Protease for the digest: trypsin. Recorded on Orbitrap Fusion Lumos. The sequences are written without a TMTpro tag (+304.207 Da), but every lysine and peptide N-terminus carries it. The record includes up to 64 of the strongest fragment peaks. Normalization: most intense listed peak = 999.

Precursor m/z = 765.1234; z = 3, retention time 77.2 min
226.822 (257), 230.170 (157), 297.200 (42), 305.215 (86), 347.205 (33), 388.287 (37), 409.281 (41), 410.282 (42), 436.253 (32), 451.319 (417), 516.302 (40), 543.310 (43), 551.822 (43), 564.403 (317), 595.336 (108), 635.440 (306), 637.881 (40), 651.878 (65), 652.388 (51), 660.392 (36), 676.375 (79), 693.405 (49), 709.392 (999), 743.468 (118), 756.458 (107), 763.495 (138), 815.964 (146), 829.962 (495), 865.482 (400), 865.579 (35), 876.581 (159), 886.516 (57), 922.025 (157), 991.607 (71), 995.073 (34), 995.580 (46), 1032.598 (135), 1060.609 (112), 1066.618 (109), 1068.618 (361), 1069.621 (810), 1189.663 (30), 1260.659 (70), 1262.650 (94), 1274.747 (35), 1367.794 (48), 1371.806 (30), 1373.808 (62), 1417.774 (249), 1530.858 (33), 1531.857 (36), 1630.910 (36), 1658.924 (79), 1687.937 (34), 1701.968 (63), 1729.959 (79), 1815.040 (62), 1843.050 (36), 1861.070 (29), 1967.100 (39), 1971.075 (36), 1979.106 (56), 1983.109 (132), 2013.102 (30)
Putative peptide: MTRPIQASLDLQALK
How sure: firm, 99%
PTMs: only the fixed ones | Monoisotopic mass: 2292.3485 Da | Backbone bonds with an ion: 11 of 14 | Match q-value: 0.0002 | Precursor neutral mass: 2292.348 Da | Residues the ladder does not order: T2-R3, P4-Q6
Ion assignments:
226.822 257 ?
230.170 157 ?
297.200 42 ?
305.215 86 whole tag
347.205 33 b(3)(2+)
388.287 37 ?
409.281 41 ?
410.282 42 ?
436.253 32 b(1)
451.319 417 y(1)
516.302 40 b(6)(2+)
543.310 43 b(7)-NH3(2+)
551.822 43 b(7)(2+)
564.403 317 y(2)
595.336 108 b(8)(2+)
635.440 306 y(3)
637.881 40 ?
651.878 65 b(9)(2+)
652.388 51 ?
660.392 36 ?
676.375 79 b(3)-NH3
693.405 49 b(3)
709.392 999 b(10)(2+)
743.468 118 ?
756.458 107 ?
763.495 138 y(4)
815.964 146 ?
829.962 495 b(12)(2+)
865.482 400 b(13)(2+)
865.579 35 ?
876.581 159 y(5)
886.516 57 b(5)-NH3
922.025 157 b(14)(2+)
991.607 71 y(6)
995.073 34 ?
995.580 46 ?
1032.598 135 ?
1060.609 112 ?
1066.618 109 ?
1068.618 361 ?
1069.621 810 ?
1189.663 30 b(8)
1260.659 70 ?
1262.650 94 ?
1274.747 35 ?
1367.794 48 ?
1371.806 30 ?
1373.808 62 ?
1417.774 249 b(10)
1530.858 33 b(11)
1531.857 36 b(11) iso1
1630.910 36 ?
1658.924 79 b(12)
1687.937 34 ?
1701.968 63 a(13)
1729.959 79 b(13)
1815.040 62 a(14)
1843.050 36 b(14)
1861.070 29 ?
1967.100 39 ?
1971.075 36 ?
1979.106 56 ?
1983.109 132 ?
2013.102 30 ?